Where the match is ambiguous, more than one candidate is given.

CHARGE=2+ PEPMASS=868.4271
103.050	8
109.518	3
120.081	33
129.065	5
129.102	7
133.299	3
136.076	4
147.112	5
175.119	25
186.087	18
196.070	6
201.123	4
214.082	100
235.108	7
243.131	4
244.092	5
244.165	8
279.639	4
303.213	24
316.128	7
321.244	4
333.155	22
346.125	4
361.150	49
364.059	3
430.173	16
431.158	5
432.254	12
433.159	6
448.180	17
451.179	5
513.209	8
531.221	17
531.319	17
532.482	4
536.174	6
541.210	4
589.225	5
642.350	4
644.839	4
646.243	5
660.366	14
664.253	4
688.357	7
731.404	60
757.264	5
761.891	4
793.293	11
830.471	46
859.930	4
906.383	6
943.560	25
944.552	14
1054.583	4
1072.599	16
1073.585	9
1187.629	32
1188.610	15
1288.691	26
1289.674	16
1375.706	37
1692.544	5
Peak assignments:
175.12,y1+
303.21,y2+
432.25,y3+
531.32,y4+
660.37,y5+
731.40,y6+
830.47,y7+
943.56,y8+
1072.60,y9+
1187.63,y10+
644.84,y11++
1375.71,y12+
688.36,y12++
761.89,y13++
214.08,b2+
361.15,b3+
448.18,b4+
664.25,b6+
793.29,b7+
906.38,b8+
642.35,y5-H2O+
1054.58,y9-H2O+
196.07,b2-H2O+
430.17,b4-H2O+
431.16,b4-NH3+
531.22,b5-H2O+
646.24,b6-H2O+
186.09,a2+
333.16,a3+
235.11,internal FS
243.13,internal EL
346.13,internal TDE
433.16,internal STDE
451.18,internal FSTD
120.08,imm(F)
Peptide: [Formyl]-GQFSTDELVAEVEKR - fairly high, 90%
PTMs: formylation on the N-terminus; Precursor error: -1.6 ppm; Intensity explained: 78%; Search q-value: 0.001; Neutral mass: 1734.840 Da; Order taken from the database: G1-Q2

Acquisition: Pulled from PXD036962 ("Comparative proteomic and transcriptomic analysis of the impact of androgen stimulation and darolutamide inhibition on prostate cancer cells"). organism=Homo sapiens. Sample conditions: strain: VCaP; material: prostate cancer cell line. Digestion was done with trypsin. These are HCD spectra acquired on Q Exactive Plus.